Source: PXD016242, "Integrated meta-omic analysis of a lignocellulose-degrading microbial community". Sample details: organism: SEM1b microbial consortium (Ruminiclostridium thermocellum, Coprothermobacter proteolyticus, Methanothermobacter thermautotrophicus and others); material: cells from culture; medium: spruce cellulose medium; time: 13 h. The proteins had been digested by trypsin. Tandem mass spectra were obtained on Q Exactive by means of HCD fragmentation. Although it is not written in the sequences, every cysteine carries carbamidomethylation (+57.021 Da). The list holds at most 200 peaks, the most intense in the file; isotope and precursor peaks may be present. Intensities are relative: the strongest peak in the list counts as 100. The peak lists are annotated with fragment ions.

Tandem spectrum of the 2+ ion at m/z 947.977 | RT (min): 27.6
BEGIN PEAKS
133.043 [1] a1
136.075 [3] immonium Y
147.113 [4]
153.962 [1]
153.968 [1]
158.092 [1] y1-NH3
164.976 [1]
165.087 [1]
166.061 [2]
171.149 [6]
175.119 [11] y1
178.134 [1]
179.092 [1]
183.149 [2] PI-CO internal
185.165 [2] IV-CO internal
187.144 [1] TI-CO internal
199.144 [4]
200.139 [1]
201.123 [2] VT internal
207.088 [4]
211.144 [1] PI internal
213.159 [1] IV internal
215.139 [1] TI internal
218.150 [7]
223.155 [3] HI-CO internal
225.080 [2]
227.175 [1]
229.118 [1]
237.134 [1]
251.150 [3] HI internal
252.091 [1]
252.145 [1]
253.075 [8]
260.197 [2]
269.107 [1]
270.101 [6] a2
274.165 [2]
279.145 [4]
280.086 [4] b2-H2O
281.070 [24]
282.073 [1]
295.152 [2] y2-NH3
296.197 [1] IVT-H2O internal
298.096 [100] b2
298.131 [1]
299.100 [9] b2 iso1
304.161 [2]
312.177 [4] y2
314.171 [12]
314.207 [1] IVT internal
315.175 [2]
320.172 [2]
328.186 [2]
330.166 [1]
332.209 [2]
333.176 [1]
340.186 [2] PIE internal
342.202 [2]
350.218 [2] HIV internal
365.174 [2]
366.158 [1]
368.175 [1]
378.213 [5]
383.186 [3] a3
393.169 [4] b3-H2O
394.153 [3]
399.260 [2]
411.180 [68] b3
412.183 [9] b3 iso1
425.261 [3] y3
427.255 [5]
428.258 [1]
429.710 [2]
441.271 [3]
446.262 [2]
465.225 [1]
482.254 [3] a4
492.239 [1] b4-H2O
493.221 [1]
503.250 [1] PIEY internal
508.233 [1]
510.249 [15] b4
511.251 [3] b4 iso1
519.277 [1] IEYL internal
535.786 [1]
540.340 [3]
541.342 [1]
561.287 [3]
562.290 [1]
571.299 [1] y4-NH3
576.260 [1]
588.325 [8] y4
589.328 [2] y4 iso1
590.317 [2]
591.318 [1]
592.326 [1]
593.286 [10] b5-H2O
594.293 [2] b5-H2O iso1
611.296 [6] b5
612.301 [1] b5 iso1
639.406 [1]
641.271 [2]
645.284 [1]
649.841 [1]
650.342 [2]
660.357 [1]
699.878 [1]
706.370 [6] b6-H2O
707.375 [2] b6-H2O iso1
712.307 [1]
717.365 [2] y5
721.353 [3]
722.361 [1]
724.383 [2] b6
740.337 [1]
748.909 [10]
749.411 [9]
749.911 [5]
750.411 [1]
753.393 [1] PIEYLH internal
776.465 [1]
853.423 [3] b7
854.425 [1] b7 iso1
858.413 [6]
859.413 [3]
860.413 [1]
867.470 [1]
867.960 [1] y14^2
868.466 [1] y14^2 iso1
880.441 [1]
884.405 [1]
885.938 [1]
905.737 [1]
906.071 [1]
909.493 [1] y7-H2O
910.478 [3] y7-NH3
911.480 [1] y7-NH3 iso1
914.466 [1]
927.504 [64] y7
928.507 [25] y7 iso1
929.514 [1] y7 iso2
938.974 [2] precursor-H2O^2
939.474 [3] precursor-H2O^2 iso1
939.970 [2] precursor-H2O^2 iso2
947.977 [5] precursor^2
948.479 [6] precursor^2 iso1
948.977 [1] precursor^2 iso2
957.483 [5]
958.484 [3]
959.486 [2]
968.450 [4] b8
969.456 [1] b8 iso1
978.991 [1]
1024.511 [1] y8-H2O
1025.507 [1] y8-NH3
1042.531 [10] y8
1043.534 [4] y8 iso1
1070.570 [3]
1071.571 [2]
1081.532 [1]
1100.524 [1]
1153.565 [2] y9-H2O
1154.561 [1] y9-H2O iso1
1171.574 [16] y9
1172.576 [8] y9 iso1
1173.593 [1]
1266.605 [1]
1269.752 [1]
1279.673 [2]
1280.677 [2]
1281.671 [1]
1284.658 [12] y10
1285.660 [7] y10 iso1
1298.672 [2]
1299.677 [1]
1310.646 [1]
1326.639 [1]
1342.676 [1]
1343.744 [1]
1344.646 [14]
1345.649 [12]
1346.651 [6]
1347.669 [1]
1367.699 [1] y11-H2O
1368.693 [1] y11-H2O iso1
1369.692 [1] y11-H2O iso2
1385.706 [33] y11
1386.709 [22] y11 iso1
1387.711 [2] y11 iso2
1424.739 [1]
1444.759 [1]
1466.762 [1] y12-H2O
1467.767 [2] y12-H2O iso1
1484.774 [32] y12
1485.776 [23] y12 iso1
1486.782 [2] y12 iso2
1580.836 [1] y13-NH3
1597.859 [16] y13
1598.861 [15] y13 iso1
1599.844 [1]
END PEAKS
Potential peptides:
* CHIVTIEDPIEYLHR - almost certain
PTMs: only the fixed ones; Calculated mass: 1893.9407 Da; Explained intensity: 71%; Bonds covered: 13 of 14; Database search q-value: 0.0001; Protein: Twitching motility protein (Cthe_1106, A3DEF9); Protein positions: 153-167; Species: Acetivibrio thermocellus; Measured neutral mass: 1893.939 Da